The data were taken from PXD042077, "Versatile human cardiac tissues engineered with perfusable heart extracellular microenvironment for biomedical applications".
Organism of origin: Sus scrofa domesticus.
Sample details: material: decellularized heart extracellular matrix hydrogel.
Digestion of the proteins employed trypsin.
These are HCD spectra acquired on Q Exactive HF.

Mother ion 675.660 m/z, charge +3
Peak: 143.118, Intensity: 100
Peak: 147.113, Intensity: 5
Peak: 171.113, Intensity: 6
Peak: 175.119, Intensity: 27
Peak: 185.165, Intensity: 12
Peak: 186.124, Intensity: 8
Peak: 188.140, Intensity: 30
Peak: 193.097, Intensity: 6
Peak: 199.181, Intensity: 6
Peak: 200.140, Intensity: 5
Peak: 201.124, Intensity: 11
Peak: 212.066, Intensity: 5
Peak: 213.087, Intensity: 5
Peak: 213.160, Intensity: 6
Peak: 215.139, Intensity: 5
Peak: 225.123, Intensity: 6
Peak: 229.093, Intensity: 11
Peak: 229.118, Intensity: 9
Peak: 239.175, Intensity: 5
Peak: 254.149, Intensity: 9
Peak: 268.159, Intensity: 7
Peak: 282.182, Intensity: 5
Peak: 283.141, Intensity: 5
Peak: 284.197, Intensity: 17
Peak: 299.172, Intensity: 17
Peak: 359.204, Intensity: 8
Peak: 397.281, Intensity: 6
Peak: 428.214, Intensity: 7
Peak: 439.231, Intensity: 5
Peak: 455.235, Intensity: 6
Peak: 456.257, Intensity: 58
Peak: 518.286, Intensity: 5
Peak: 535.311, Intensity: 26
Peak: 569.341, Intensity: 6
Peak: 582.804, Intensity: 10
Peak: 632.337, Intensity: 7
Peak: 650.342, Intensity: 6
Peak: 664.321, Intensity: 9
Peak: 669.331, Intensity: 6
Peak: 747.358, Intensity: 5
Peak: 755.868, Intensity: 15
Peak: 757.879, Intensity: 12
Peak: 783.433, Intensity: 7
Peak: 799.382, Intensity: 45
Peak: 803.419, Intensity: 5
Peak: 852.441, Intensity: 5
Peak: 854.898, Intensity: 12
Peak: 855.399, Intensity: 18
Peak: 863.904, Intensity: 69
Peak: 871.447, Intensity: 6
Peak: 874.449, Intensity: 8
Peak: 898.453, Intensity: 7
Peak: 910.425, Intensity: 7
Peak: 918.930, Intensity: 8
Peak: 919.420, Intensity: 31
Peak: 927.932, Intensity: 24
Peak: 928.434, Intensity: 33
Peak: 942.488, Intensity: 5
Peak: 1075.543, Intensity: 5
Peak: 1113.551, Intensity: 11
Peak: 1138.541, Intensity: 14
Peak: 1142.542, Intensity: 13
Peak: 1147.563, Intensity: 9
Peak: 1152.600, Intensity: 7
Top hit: [+57.0215]-LQESC[+57.0215]SVC[+57.0215]LAGLDGFRR, high
Matched intensity: 60% | Bonds covered: 9 of 16 | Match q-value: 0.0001 | Neutral mass: 2023.958 Da
Interpreted peaks:
Peak: 143.118, Intensity: 100 (a1)
Peak: 147.113, Intensity: 5 (n/a)
Peak: 171.113, Intensity: 6 (b1)
Peak: 175.119, Intensity: 27 (y1)
Peak: 185.165, Intensity: 12 (n/a)
Peak: 186.124, Intensity: 8 (n/a)
Peak: 188.140, Intensity: 30 (n/a)
Peak: 193.097, Intensity: 6 (n/a)
Peak: 199.181, Intensity: 6 (n/a)
Peak: 200.140, Intensity: 5 (n/a)
Peak: 201.124, Intensity: 11 (internal LD-CO)
Peak: 212.066, Intensity: 5 (n/a)
Peak: 213.087, Intensity: 5 (n/a)
Peak: 213.160, Intensity: 6 (n/a)
Peak: 215.139, Intensity: 5 (n/a)
Peak: 225.123, Intensity: 6 (n/a)
Peak: 229.093, Intensity: 11 (n/a)
Peak: 229.118, Intensity: 9 (internal LD)
Peak: 239.175, Intensity: 5 (n/a)
Peak: 254.149, Intensity: 9 (n/a)
Peak: 268.159, Intensity: 7 (y4++)
Peak: 282.182, Intensity: 5 (n/a)
Peak: 283.141, Intensity: 5 (n/a)
Peak: 284.197, Intensity: 17 (n/a)
Peak: 299.172, Intensity: 17 (b2)
Peak: 359.204, Intensity: 8 (n/a)
Peak: 397.281, Intensity: 6 (n/a)
Peak: 428.214, Intensity: 7 (b3)
Peak: 439.231, Intensity: 5 (n/a)
Peak: 455.235, Intensity: 6 (n/a)
Peak: 456.257, Intensity: 58 (n/a)
Peak: 518.286, Intensity: 5 (y4-NH3)
Peak: 535.311, Intensity: 26 (y4)
Peak: 569.341, Intensity: 6 (n/a)
Peak: 582.804, Intensity: 10 (y10++)
Peak: 632.337, Intensity: 7 (y11++)
Peak: 650.342, Intensity: 6 (y5)
Peak: 664.321, Intensity: 9 (n/a)
Peak: 669.331, Intensity: 6 (n/a)
Peak: 747.358, Intensity: 5 (y13-NH3++)
Peak: 755.868, Intensity: 15 (y13++)
Peak: 757.879, Intensity: 12 (n/a)
Peak: 783.433, Intensity: 7 (n/a)
Peak: 799.382, Intensity: 45 (y14++)
Peak: 803.419, Intensity: 5 (y7-NH3)
Peak: 852.441, Intensity: 5 (n/a)
Peak: 854.898, Intensity: 12 (y15-H2O++)
Peak: 855.399, Intensity: 18 (y15-NH3++)
Peak: 863.904, Intensity: 69 (y15++)
Peak: 871.447, Intensity: 6 (n/a)
Peak: 874.449, Intensity: 8 (y8-NH3)
Peak: 898.453, Intensity: 7 (n/a)
Peak: 910.425, Intensity: 7 (n/a)
Peak: 918.930, Intensity: 8 (y16-H2O++)
Peak: 919.420, Intensity: 31 (y16-NH3++)
Peak: 927.932, Intensity: 24 (y16++)
Peak: 928.434, Intensity: 33 (y16++ isotope)
Peak: 942.488, Intensity: 5 (n/a)
Peak: 1075.543, Intensity: 5 (n/a)
Peak: 1113.551, Intensity: 11 (n/a)
Peak: 1138.541, Intensity: 14 (n/a)
Peak: 1142.542, Intensity: 13 (n/a)
Peak: 1147.563, Intensity: 9 (y10-NH3)
Peak: 1152.600, Intensity: 7 (n/a)